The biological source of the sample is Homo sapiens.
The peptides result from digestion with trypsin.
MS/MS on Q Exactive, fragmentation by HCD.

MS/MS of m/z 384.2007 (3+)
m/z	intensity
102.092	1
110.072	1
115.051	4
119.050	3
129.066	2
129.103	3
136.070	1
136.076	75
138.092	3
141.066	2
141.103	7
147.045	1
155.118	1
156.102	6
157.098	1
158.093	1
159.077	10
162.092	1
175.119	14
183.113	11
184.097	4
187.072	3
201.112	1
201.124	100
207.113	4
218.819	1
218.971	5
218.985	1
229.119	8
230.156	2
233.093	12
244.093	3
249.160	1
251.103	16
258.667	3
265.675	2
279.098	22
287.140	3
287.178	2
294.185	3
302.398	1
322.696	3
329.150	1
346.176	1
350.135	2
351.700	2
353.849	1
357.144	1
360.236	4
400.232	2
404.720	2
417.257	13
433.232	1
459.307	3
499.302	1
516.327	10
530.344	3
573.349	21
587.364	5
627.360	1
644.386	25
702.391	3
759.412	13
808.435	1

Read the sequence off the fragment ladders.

The 3+ precursor ion, m/z 384.2007, has neutral mass 1149.580 Da.

The y ladder begins at 19.018 (water plus a proton) and is read from the C-terminus:
y1 175.119: +156.101 = R
y? 417.257: +242.138 = a gap that could be E + L/I, or K + N
y? 516.327: +99.070 = V
y? 573.349: +57.022 = G
y? 644.386: +71.037 = A
y? 759.412: +115.026 = D
Between the last y ion and the whole peptide (MH+): 391.18 = an open gap

From these steps alone: <391.18>DAGV<242.138>R.

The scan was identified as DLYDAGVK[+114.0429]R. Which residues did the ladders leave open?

391.18: DLY, 391.174 by calculation
242.138: K[+114.0429], 242.138 by calculation
Its calculated mass is 1149.578 Da, and the precursor gives 1149.580.

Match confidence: confident
Matched peaks: [(129.066, "internal AG"), (129.103, "internal GV-CO"), (136.076, "imm(Y)"), (157.098, "internal GV"), (158.093, "y1-NH3"), (159.077, "internal DA-CO"), (175.119, "y1"), (187.072, "internal DA"), (201.124, "a2"), (229.119, "b2"), (244.093, "internal DAG"), (251.103, "internal YD-CO"), (258.667, "y3++"), (279.098, "internal YD"), (287.178, "y4++"), (322.696, "y5++"), (350.135, "internal YDA"), (400.232, "y2-NH3"), (417.257, "y2"), (499.302, "y3-NH3"), (516.327, "y3"), (573.349, "y4"), (627.360, "y5-NH3"), (644.386, "y5"), (759.412, "y6")]